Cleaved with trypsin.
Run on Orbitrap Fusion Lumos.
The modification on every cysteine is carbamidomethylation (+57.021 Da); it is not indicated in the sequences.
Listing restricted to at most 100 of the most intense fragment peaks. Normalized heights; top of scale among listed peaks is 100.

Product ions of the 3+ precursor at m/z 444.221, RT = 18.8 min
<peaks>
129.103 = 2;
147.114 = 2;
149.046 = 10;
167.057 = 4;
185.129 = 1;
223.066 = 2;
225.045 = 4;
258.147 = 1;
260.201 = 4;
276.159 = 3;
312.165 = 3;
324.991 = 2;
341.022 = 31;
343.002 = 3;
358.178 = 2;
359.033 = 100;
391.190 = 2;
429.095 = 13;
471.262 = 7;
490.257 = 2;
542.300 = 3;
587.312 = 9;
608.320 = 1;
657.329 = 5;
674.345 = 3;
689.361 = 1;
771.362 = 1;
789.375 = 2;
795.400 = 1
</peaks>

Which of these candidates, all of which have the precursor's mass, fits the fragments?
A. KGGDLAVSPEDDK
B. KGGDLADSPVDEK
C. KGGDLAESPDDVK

B (KGGDLADSPVDEK).

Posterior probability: 99%
Annotation: 129.103: y1-H2O | 147.114: y1 | 258.147: y2-H2O | 276.159: y2 | 358.178: b4 | 391.190: y3 | 471.262: b5 | 490.257: y4 | 542.300: b6 | 587.312: y5 | 657.329: b7 | 674.345: y6 | 771.362: y7-H2O | 789.375: y7